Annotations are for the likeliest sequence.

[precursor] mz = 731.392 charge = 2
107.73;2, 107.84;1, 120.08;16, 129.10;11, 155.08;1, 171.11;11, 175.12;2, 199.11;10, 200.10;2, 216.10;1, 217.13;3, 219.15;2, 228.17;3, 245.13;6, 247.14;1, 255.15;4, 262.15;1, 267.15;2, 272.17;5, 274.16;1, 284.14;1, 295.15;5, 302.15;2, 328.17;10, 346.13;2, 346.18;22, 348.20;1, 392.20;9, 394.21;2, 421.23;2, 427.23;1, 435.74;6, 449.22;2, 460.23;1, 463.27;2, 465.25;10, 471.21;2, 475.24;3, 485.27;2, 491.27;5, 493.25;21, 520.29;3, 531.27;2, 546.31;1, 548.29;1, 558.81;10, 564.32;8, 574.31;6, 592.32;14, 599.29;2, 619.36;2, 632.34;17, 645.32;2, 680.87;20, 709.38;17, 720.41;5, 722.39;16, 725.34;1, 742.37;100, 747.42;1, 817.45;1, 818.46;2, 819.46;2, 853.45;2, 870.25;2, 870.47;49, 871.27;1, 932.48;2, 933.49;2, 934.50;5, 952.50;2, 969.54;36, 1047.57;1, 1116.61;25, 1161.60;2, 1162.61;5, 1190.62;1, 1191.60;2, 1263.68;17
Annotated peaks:
742.37: y7
870.47: y8
969.54: y9
1116.61: y10
346.18: b3
493.25: b4
680.87: y12^2
1263.68: y11
632.34: y11^2
120.08: Imm-F
722.39: parent-H2O^2
592.32: b5
171.11: a2
465.25: a4
199.11: b2
328.17: b3-H2O
558.81: y10^2
392.20: int PFF
564.32: a5
574.31: b5-H2O
435.74: y8^2
245.13: int PF
295.15: int FF
491.27: int PFFV
720.41: b6
272.17: y2
255.15: y2-NH3
228.17: int VK
475.24: b4-H2O
217.13: int PF-CO
645.32: y6
485.27: y9^2
267.15: int FF-CO
952.50: y9-NH3
175.12: y1
531.27: y5
219.15: int FV-CO
394.21: int FFV
619.36: int PFFVK
247.14: int FV
1190.62: b11
427.23: y8-NH3^2
460.23: y4
Peptide call: TPFFVKPNAGMPR
Posterior probability: 99%
Mods: none
Theoretical neutral mass: 1460.7598 Da
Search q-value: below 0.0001
Protein: Methionine synthase (C3Y92_10120, A0A4V0YQU9)
Protein positions: 223-235
Stretches of unproven order: G10-M11

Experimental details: Sample conditions: material: cells; genotype: wild type; treatment: electron donor: ethanol; dose: 20 mM; medium: sulfate basal medium with cobalt and vitamin B12; time: mid-exponential phase. Enzymatic digestion was performed using trypsin. The fragmentation method was HCD, and the measurements were made on Orbitrap Exploris 480.